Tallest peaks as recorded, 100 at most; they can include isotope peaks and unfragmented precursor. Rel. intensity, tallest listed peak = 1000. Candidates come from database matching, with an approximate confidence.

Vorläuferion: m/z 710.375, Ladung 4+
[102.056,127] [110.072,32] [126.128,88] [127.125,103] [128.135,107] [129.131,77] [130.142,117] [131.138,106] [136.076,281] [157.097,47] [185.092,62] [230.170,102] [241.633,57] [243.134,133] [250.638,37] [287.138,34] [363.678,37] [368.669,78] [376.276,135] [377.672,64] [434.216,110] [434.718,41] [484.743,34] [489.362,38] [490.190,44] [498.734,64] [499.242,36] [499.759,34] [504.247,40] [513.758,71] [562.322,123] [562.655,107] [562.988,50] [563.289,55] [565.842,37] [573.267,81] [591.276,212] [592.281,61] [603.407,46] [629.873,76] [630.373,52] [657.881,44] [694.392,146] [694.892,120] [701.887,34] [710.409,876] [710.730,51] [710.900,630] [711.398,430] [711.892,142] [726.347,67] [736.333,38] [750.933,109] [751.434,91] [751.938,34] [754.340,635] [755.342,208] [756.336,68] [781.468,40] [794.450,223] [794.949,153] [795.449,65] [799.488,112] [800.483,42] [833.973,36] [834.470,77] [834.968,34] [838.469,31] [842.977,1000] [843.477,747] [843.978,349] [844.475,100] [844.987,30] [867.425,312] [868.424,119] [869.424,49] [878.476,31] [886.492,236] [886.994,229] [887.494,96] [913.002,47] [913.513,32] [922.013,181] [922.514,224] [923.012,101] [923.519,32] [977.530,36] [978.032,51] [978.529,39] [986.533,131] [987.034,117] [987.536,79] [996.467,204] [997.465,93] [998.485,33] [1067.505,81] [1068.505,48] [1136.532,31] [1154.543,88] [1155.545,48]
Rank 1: [TMT6plex]-NC[Carbamidomethyl]SYLEASPSLEQLREENLK[TMT6plex] (prob. 0.99)
Elemental formula: C116[13C]8H202N30[15N]2O41S
Stretches of unproven order: N1-C2, L14-E17
Assignments: imm E = 102.06 | tag reporter = 126.13 | tag reporter = 127.13 | tag reporter = 128.14 | tag reporter = 129.13 | tag reporter = 130.14 | tag reporter = 131.14 | imm Y = 136.08 | internal SP-CO = 157.10 | internal SP = 185.09 | tag ion = 230.17 | internal LE = 243.13 | y(1) = 376.28 | y(2) = 489.36 | b(2) = 504.25 | y(12)+++ = 562.32 | y(12)+++ iso1 = 562.66 | y(12)+++ iso2 = 562.99 | y(7)++ = 565.84 | b(3)-H2O = 573.27 | b(3) = 591.28 | b(3) iso1 = 592.28 | y(3) = 603.41 | y(8)++ = 629.87 | y(8)++ iso1 = 630.37 | y(9)++ = 694.39 | y(9)++ iso1 = 694.89 | a(4) = 726.35 | b(4)-H2O = 736.33 | y(10)++ = 750.93 | y(10)++ iso1 = 751.43 | y(10)++ iso2 = 751.94 | b(4) = 754.34 | b(4) iso1 = 755.34 | y(11)++ = 794.45 | y(11)++ iso1 = 794.95 | y(11)++ iso2 = 795.45 | y(12)-H2O++ = 833.97 | y(12)-NH3++ = 834.47 | y(12)-NH3++ iso1 = 834.97 | y(12)++ = 842.98 | y(12)++ iso1 = 843.48 | y(12)++ iso2 = 843.98 | y(12)++ iso3 = 844.48 | b(5) = 867.43 | b(5) iso1 = 868.42 | b(5) iso2 = 869.42 | y(13)++ = 886.49 | y(13)++ iso1 = 886.99 | y(13)++ iso2 = 887.49 | y(14)-H2O++ = 913.00 | y(14)++ = 922.01 | y(14)++ iso1 = 922.51 | y(14)++ iso2 = 923.01 | y(14)++ iso3 = 923.52 | y(15)-H2O++ = 977.53 | y(15)-H2O++ iso1 = 978.03 | y(15)-H2O++ iso2 = 978.53 | y(15)++ = 986.53 | y(15)++ iso1 = 987.03 | y(15)++ iso2 = 987.54 | b(6) = 996.47 | b(6) iso1 = 997.47 | b(7) = 1067.51 | b(7) iso1 = 1068.51 | b(8)-H2O = 1136.53 | b(8) = 1154.54 | b(8) iso1 = 1155.55

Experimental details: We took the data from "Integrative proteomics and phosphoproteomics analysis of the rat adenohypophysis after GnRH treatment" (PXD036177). The biological material was derived from Rattus norvegicus. Sample details: material: adenohypophysis; multiplexed conditions: negative control and GnRH (gonadorelin) treated. Digestion protease: trypsin. Peptides were fragmented with HCD and the spectra were recorded on Q Exactive HF.